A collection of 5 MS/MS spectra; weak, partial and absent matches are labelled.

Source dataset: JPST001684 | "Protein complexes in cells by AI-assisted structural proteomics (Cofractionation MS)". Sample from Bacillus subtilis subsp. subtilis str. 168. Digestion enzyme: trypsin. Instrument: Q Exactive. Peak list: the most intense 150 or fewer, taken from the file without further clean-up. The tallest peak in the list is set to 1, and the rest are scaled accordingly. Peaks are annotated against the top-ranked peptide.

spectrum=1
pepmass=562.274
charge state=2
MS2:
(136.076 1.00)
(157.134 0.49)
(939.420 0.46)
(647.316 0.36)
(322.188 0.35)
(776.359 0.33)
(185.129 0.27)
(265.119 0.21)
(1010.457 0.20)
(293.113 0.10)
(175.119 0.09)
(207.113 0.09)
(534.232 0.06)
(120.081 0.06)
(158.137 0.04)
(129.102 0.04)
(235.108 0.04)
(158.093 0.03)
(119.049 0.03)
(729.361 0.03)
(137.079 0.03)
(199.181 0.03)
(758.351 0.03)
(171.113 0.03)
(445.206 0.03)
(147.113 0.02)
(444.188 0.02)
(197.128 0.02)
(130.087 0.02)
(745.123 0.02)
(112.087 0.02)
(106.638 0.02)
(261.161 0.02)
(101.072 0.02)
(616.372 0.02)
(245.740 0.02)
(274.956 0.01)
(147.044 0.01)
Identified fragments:
mz,ion
175.12,y1
322.19,y2
534.23,y4
647.32,y5
776.36,y6
939.42,y7
1010.46,y8
185.13,b2
158.09,y1-NH3
758.35,y6-H2O
157.13,a2
207.11,int AY-CO
235.11,int AY
265.12,int YE-CO
293.11,int YE
112.09,imm. R-NH3
120.08,imm. F
136.08,imm. Y
137.08,imm. Y isotope
158.14,a2 isotope
Assignment: LAYEIN[Ammonia-loss]DFR
Assignment confidence: 75%

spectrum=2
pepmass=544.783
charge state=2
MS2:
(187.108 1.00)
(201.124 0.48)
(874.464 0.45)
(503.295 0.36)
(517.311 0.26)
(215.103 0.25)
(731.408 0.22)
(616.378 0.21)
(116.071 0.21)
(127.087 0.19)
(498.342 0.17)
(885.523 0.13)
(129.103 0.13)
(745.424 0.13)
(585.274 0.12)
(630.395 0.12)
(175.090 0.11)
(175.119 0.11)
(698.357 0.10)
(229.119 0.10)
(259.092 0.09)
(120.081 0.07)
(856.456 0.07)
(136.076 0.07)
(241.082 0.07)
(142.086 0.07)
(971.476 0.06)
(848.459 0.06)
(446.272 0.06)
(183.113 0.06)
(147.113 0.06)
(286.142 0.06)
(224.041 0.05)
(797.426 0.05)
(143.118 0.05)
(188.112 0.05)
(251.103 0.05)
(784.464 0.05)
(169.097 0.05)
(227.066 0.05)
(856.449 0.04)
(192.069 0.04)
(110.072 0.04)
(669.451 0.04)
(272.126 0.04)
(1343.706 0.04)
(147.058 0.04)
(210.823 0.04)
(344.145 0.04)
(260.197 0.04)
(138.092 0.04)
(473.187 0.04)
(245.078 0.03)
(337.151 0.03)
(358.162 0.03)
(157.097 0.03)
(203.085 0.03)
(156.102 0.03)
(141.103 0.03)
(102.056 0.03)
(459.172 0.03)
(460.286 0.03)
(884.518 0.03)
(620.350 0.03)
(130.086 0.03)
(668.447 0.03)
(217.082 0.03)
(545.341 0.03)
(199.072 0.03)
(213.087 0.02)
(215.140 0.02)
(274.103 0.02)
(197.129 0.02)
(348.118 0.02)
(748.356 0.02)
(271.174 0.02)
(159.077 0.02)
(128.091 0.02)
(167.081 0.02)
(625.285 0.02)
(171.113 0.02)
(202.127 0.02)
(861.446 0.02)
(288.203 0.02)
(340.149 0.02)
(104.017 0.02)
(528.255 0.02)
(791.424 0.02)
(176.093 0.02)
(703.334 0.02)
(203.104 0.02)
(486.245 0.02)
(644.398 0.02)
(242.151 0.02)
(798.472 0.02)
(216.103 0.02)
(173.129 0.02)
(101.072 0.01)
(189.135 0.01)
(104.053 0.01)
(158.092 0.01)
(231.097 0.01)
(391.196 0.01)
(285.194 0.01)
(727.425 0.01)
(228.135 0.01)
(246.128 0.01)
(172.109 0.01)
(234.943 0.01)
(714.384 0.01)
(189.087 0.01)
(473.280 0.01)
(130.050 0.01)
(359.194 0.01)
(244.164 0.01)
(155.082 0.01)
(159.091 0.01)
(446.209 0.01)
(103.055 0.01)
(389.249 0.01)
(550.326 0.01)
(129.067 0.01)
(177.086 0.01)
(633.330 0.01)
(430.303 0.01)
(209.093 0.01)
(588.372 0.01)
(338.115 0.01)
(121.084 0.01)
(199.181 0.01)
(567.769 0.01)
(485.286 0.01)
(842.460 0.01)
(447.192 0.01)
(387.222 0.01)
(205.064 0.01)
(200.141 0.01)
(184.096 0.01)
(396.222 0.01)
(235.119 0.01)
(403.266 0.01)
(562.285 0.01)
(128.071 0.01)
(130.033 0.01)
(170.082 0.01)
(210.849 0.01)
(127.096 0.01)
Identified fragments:
mz,ion
175.12,y1
288.20,y2
389.25,y3
446.27,y4
503.30,y5
616.38,y6
731.41,y7
874.46,y8
215.10,b2
358.16,b3
473.19,b4
158.09,y1-NH3
271.17,y2-NH3
485.29,y5-H2O
714.38,y7-NH3
856.45,y8-H2O
340.15,b3-H2O
625.29,b6-H2O
187.11,a2
228.14,int LGG
286.14,int DLG
188.11,a2 isotope
Assignment: DVE[Methyl]DLGGTLR
Assignment confidence: 80%
Other contenders: DVED[Methyl]LGGTLR [5%]
From protein: CTP synthase (pyrG, P13242)
Protein's organism: Bacillus subtilis

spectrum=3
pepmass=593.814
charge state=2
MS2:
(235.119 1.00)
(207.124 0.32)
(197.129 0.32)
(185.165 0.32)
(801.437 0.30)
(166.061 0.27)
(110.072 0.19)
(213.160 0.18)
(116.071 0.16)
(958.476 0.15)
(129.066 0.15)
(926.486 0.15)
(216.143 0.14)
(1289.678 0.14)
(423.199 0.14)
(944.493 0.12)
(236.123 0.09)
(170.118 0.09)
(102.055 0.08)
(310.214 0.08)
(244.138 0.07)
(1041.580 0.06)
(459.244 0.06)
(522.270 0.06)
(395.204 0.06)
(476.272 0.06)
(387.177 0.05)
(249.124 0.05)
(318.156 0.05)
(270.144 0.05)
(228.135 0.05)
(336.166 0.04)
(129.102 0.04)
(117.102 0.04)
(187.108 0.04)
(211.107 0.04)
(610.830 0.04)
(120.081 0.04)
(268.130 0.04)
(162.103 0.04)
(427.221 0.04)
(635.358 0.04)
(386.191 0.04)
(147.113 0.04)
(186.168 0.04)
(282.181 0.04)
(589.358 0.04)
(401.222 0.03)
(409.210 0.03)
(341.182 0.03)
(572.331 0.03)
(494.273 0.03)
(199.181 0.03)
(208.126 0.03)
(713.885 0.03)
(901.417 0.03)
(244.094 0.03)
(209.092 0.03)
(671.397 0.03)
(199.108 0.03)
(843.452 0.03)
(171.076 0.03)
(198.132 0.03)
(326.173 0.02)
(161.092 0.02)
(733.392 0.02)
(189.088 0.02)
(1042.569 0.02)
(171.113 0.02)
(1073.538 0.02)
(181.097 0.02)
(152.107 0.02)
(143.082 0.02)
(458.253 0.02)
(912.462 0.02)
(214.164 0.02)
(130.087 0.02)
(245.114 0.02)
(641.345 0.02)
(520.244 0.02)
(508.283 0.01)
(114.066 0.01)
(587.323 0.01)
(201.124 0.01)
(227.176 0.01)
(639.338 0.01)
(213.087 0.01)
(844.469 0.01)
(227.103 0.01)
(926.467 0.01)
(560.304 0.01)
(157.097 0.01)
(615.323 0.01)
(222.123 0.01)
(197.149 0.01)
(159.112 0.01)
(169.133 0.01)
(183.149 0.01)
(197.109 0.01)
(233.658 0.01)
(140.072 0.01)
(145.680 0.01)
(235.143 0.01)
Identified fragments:
mz,ion
147.11,y1
476.27,y4
589.36,y5
801.44,y7
401.22,y7 2+
944.49,y8
1073.54,y9
386.19,b3
129.10,y1-H2O
130.09,y1-NH3
459.24,y4-NH3
572.33,y5-NH3
926.49,y8-H2O
102.06,imm. E
Assignment: LEE[Methyl]PDLTVEK
Assignment confidence: 40%

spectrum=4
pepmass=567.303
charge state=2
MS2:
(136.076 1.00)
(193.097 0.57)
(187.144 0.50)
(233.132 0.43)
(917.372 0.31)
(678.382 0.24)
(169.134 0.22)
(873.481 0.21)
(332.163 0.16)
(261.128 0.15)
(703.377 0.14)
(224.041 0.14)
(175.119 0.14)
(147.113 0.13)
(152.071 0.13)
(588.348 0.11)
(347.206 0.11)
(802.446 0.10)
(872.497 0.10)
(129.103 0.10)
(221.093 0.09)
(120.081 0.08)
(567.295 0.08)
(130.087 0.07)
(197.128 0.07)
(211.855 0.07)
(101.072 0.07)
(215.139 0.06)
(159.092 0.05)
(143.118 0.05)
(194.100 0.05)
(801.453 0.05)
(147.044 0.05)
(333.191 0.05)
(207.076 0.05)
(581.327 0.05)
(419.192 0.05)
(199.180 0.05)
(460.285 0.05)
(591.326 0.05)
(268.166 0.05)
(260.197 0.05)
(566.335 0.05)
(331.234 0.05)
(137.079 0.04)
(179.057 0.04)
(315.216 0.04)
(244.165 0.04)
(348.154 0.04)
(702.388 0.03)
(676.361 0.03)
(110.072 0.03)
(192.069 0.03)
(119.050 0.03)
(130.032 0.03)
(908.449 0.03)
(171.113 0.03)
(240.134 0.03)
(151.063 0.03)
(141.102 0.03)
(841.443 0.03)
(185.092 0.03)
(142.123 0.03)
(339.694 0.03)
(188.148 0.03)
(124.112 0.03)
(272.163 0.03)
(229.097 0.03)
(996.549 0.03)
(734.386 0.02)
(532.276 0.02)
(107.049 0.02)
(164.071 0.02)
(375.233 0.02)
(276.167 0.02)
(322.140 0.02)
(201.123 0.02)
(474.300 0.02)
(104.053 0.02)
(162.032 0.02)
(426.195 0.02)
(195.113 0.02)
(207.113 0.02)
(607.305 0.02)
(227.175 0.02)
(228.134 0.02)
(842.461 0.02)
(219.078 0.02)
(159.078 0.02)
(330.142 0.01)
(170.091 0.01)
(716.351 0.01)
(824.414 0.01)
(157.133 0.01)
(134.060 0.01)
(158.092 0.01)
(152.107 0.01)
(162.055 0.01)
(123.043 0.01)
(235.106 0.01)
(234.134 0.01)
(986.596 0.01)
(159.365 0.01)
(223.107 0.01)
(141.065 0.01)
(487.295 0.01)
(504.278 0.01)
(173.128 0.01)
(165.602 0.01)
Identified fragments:
mz,ion
175.12,y1
375.23,y3
474.30,y4
588.35,y5
703.38,y6
802.45,y7
873.48,y8
261.13,b2
332.16,b3
158.09,y1-NH3
197.13,b2-CH4SO
268.17,b3-CH4SO
233.13,a2
104.05,imm. M
234.13,a2 isotope
Assignment: M[Oxidation]IAVN[Deamidated]NVSLR
Assignment confidence: 98%
Molecular formula: C47H84N14O16S
Cleavages seen: 7 of 9
From protein: Uncharacterized ABC transporter ATP-binding protein YkpA (ykpA, O31716)
Protein's organism: Bacillus subtilis
Order taken from the database: M1-I2, S8-L9

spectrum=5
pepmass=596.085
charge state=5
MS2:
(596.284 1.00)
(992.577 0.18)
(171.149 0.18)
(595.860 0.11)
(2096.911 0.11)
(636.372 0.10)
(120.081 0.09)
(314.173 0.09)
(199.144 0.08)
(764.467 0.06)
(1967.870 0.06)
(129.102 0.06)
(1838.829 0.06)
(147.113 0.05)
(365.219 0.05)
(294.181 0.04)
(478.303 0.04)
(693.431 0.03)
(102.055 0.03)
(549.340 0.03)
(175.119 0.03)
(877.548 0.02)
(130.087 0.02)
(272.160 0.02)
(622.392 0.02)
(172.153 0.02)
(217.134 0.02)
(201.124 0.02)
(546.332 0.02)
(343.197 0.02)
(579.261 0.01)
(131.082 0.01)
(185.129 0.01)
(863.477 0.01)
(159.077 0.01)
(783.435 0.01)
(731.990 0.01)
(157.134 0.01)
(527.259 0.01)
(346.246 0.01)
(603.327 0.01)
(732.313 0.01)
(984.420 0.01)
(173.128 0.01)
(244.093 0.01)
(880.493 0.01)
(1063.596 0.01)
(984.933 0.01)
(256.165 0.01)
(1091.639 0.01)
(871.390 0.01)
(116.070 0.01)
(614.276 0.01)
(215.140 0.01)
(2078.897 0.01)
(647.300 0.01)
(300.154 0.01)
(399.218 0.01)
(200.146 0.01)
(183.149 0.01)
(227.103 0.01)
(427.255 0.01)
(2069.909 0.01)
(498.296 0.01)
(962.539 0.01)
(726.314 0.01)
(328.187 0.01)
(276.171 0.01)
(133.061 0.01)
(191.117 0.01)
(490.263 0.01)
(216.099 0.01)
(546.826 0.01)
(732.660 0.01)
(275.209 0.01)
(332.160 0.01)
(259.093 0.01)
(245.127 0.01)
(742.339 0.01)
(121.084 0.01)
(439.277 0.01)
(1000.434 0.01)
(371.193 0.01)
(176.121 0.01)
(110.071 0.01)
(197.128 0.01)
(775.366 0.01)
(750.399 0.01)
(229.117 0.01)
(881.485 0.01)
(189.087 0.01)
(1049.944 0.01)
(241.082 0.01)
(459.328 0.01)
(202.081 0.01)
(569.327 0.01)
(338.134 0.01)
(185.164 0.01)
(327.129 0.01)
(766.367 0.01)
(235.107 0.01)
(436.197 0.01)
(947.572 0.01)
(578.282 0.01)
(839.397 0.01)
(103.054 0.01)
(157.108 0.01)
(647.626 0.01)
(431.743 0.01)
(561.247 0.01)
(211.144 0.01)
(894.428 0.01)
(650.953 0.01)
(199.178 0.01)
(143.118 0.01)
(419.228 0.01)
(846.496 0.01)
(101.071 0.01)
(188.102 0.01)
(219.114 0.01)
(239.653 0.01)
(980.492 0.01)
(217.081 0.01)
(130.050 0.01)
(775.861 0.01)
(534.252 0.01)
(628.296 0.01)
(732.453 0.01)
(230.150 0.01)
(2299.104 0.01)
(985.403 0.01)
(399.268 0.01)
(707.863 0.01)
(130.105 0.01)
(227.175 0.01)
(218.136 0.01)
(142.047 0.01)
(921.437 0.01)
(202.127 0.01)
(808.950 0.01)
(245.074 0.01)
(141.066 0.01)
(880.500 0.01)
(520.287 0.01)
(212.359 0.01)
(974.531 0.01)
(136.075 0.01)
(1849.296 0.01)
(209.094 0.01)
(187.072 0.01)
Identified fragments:
mz,ion
147.11,y1
294.18,y2
365.22,y3
478.30,y4
239.65,y4 2+
549.34,y5
636.37,y6
783.44,y7
880.49,y8
159.08,b2
527.26,b5
871.39,b8
436.20,b8 2+
1000.43,b9
775.37,b13 2+
1838.83,b16
1967.87,b17
2096.91,b18
731.99,b19 3+
129.10,y1-H2O
130.09,y1-NH3
276.17,y2-H2O
431.74,y8-H2O 2+
141.07,b2-H2O
766.37,b13-H2O 2+
2078.90,b18-H2O
131.08,a2
256.17,int ALA
272.16,int SAL
332.16,int PFS
343.20,int SALA
419.23,int FSAL
102.06,imm. E
110.07,imm. H
120.08,imm. F
121.08,imm. F isotope
130.11,y1-H2O isotope
775.86,b13 2+ isotope
Assignment: GTRPDTNEEIE[Methyl]RHSSDEEPFSALAFK
Assignment confidence: 40%
Other contenders: GTRPDTNEEIER[Methyl]HSSDEEPFSALAFK [35%]; GTRPDTNEEIERHSSD[Methyl]EEPFSALAFK [5%]